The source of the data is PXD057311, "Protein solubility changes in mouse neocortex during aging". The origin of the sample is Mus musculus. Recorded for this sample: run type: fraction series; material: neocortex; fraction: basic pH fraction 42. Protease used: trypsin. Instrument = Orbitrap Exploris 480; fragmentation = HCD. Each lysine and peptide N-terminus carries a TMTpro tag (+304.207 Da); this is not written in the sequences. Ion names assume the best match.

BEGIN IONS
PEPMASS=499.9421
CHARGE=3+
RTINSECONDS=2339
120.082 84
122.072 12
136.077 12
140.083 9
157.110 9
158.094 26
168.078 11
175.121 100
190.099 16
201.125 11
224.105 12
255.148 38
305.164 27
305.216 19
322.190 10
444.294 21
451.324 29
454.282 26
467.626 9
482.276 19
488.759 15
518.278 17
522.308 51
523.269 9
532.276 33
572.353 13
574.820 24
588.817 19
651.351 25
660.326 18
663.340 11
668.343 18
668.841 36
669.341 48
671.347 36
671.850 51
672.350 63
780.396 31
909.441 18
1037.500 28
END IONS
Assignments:
mz,ion
175.121,y(1)+ +R
322.190,y(2)+ +F
522.308,y(4)+ +SL
651.351,y(5)+ +E
780.396,y(6)+ +E
909.441,y(7)+ +E
1037.500,y(8)+ +Q
488.759,b(5)++
532.276,b(6)++ +S
588.817,b(7)++ +L
157.110,y(1)-H2O+
158.094,y(1)-NH3+
305.164,y(2)-NH3+
572.353,b(2)-NH3+
523.269,b(6)-H2O++
201.125,int(SL)
120.082,immonium F
305.216,cleaved tag
Potential peptides:
* RQEEESLFR (confidence 99%)
Molecular formula: C58[13C]7H105N17[15N]2O21; Error: +9.1 ppm; Explained intensity: 50%; Bonds covered: 8 of 8; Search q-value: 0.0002; Protein: Kinesin-like protein KIF16B (Kif16b, B1AVY7); Position in protein: 695-703; Protein's organism: Mus musculus; Precursor neutral mass: 1496.804 Da